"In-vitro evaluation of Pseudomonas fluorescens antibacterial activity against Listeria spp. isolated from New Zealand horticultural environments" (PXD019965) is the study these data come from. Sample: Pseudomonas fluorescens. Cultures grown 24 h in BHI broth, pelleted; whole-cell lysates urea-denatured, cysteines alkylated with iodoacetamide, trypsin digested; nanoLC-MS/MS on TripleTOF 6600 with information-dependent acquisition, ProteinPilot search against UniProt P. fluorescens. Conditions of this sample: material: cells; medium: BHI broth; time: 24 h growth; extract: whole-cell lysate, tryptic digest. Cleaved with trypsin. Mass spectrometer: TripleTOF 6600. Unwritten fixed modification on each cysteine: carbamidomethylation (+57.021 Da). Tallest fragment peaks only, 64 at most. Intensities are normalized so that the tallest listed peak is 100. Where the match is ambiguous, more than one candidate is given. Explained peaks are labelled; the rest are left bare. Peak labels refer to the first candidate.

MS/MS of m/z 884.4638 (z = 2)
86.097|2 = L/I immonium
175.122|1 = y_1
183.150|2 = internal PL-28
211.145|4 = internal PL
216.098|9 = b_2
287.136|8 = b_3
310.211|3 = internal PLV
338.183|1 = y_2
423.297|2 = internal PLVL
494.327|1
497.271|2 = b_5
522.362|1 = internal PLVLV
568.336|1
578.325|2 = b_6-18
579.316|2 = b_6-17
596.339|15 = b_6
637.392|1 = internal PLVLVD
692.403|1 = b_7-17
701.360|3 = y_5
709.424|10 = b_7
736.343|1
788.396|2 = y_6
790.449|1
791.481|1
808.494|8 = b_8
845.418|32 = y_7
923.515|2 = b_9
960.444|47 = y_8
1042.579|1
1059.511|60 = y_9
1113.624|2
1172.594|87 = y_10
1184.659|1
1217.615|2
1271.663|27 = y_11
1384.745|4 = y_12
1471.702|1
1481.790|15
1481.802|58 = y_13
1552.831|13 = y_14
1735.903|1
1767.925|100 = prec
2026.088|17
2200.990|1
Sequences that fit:
#1 SQAPLVLVDGSSYLYR (confidence 99%)
Molecular formula: C80H126N20O25
Calculated mass: 1766.9203 Da
Precursor error: -4.1 ppm
Bond coverage: 12 of 15
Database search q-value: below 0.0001
Measured neutral mass: 1766.913 Da
Order not fixed by the main ion series: S1-Q2, S12-L14